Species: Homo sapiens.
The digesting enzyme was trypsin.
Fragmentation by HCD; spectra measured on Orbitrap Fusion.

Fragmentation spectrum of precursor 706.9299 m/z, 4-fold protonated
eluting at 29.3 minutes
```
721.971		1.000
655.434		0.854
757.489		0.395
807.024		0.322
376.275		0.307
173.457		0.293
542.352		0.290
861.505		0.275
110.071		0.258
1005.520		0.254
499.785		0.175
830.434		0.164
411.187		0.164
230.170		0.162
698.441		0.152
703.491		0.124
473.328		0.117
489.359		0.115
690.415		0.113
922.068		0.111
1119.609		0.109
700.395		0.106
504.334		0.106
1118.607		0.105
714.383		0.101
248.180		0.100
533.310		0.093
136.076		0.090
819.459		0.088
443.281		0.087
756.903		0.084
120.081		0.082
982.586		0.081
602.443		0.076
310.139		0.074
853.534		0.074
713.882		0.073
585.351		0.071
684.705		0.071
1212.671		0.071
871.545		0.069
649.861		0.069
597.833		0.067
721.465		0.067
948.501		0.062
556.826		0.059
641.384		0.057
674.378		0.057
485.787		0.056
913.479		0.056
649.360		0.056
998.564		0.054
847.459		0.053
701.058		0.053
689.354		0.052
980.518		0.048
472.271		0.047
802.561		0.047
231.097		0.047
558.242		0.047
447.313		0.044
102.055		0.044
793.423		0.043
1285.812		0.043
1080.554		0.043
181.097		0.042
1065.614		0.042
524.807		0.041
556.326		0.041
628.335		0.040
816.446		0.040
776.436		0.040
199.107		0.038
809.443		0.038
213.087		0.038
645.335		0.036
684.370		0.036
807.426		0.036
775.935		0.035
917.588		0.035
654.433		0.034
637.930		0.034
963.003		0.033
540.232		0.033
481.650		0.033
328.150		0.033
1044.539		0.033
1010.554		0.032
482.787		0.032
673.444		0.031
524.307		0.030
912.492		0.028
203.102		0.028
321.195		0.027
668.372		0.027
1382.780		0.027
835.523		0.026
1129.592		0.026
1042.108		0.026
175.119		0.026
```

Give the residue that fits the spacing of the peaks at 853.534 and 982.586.
That is a gap of 129.052, so it matches glutamate (E) (residue mass 129.043).

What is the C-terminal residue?
Lysine, written K.

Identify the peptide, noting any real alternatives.
(tmt)-NVVLPTETEVAPAK(tmt)DVTLLK(tmt)
Confidence: very strong

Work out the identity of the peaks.
imm(E) = 102.055; int PT-H2O = 181.097; int PT = 199.107; int TE-CO = 203.102; int TE-H2O = 213.087; tag ion = 230.170; int TE = 231.097; int PTE-H2O = 310.139; int PTE = 328.150; y1 = 376.275; b2 = 443.281; y9+++ = 481.650; y2 = 489.359; b3 = 542.352; int PTETE = 558.242; y3 = 602.443; y7++ = 637.930; int PAK(tmt)D = 641.384; b4 = 655.434; y8++ = 673.444; y4 = 703.491; y9++ = 721.971; y10++ = 757.489; y5 = 802.561; y11++ = 807.024; b6-H2O = 835.523; b6 = 853.534; y12++ = 871.545; y6 = 917.588; y13++ = 922.068; b7 = 982.586; b8-H2O = 1065.614; b9 = 1212.671; b11 = 1382.780

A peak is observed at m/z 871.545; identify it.
The signal at m/z 871.545 is annotated y12++: the last 12 residues (EVAPAKDVTLLK), charge 2+.

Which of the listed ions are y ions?
y1, y2, y3, y4, y5, y6, y7, y8, y9, y10, y11, y12 and y13.

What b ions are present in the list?
b2, b3, b4, b6, b7, b9 and b11.

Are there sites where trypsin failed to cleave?
The enzyme failed to cut after K14, giving a count of 1.